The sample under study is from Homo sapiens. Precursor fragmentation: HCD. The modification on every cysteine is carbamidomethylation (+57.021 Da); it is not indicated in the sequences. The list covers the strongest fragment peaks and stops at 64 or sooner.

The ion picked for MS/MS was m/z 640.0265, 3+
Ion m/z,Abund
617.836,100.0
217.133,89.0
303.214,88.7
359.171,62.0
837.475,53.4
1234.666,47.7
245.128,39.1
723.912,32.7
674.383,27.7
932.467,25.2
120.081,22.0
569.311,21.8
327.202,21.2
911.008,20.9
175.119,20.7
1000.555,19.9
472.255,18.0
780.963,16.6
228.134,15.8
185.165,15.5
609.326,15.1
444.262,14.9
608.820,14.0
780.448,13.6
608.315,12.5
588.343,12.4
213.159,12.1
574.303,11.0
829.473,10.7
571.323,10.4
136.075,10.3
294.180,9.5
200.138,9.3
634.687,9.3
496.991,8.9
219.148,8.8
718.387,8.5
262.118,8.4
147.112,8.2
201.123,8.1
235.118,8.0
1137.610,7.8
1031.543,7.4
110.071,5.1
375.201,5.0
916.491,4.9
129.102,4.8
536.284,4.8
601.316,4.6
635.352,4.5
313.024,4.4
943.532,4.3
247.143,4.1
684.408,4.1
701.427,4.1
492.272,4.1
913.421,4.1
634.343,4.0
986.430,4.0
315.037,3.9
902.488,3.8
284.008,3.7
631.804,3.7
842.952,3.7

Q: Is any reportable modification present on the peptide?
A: No, there is none to report.

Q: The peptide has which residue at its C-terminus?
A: Arginine [R].

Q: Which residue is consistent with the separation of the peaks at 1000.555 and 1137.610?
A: The distance between the peaks is 137.055, which fits the residue mass of histidine (H), 137.059.

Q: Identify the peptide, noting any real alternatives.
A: PFNIVLPHGNQLGIDKR
Confidence: 0.99

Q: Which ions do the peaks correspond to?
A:
y1 +R: 175.119
y2 +K: 303.214
y5 +GID: 588.343
y6 +L: 701.427
y8 +NQ: 943.532
y9 +G: 1000.555
y10 +H: 1137.610
y10²⁺: 569.311
y11 +P: 1234.666
y11²⁺: 617.836
y12²⁺ +L: 674.383
y13²⁺ +V: 723.912
y14²⁺ +I: 780.448
y15²⁺ +N: 837.475
y16²⁺ +F: 911.008
b2 +PF: 245.128
b3 +N: 359.171
b4 +I: 472.255
b5 +V: 571.323
b6 +L: 684.408
b11²⁺: 609.326
y16-NH3²⁺: 902.488
a2: 217.133
a4: 444.262
int(IV-CO): 185.165
int(NI-CO): 200.138
int(IV): 213.159
int(NI): 228.134
int(PH): 235.118
int(FN): 262.118
int(NIV): 327.202
int(FNI): 375.201
Imm-H: 110.071
Imm-F: 120.081

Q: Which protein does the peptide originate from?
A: Grainyhead-like protein 1 homolog (GRHL1, Q9NZI5), residues 119 to 135.

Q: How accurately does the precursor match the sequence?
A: Against the calculated m/z of 640.0268, the error is -0.4 ppm.

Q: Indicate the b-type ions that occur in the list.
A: b2, b3, b4, b5, b6 and b11.